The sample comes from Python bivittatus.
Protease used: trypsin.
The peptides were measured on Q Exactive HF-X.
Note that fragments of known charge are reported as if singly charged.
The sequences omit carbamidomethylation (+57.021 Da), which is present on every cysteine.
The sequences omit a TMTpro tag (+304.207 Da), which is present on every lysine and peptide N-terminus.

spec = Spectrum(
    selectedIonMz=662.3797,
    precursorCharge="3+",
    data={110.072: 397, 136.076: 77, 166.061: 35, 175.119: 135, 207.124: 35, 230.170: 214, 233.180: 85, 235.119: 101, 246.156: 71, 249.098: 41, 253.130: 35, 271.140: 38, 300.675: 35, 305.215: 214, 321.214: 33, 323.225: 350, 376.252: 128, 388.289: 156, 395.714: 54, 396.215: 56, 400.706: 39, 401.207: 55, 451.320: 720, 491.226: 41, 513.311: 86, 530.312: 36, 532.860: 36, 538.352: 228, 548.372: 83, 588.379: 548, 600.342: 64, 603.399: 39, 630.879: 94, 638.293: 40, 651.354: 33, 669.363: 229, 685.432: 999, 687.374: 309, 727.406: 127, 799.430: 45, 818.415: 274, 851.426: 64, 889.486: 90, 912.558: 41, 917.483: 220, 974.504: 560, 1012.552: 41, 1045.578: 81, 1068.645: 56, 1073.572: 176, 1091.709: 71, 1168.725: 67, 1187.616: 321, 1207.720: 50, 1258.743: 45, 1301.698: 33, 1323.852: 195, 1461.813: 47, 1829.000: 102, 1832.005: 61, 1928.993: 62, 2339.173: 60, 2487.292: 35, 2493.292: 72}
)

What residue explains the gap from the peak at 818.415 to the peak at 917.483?
For a gap of 99.068, the match is valine (V), with residue mass 99.068.

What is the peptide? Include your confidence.
1. AHSSMVGVNLPHK (confident)

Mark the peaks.
y3 at 685.43, y1 at 451.32, b7 at 974.50, y2 at 588.38, imm H at 110.07, b9 at 1187.62, b4 at 687.37, b5 at 818.42, b4-H2O at 669.36, b6 at 917.48, whole tag at 305.22, b8 at 1073.57, b1 at 376.25, internal-PH at 235.12, a6 at 889.49, b2 at 513.31, a8 at 1045.58, b3 at 600.34, y7 at 1068.65, y5 at 912.56, b5-H2O++ at 400.71, internal-GVN at 271.14, b3++ at 300.68, internal-PH-CO at 207.12